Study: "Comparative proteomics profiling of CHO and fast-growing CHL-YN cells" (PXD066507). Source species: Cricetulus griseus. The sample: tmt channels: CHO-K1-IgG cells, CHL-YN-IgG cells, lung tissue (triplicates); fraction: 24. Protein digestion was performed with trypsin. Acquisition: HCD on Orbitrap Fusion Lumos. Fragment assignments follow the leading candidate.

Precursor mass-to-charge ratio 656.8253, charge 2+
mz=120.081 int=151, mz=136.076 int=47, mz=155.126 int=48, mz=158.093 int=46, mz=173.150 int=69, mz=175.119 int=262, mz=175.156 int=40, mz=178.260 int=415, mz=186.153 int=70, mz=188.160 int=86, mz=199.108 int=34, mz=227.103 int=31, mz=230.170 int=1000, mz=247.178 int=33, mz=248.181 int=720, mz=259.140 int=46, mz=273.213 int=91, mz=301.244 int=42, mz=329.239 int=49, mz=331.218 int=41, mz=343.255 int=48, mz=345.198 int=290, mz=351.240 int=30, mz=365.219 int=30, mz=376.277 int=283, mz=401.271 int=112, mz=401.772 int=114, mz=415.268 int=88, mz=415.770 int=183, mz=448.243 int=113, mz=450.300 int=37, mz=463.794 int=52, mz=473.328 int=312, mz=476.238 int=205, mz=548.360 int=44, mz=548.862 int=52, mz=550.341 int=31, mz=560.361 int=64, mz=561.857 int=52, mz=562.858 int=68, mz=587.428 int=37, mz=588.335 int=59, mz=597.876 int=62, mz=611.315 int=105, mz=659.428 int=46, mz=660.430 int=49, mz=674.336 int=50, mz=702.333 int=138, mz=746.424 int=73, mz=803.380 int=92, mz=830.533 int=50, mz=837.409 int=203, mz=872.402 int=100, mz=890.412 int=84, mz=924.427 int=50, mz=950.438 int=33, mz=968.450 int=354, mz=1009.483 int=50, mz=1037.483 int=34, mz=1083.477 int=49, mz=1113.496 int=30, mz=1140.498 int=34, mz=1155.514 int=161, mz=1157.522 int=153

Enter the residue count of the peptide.
Peptide length = 9 residues.

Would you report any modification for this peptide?
Yes - a TMT 6/10/11-plex tag on the N-terminus.

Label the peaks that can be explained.
immonium F (120.081) | y1-NH3 (158.093) | y1 (175.119) | whole tag (230.170) | y2-NH3 (259.140) | b1 (345.198) | a2 (448.243) | b2 (476.238) | y5 (611.315) | a4 (674.336) | b4 (702.333) | b5 (803.380) | y7 (837.409) | b6-H2O (872.402) | b6 (890.412) | y8-H2O (950.438) | y8 (968.450) | a7 (1009.483) | b7 (1037.483)

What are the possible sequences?
[TMT6plex]-DMPETSFTR
Confidence: secure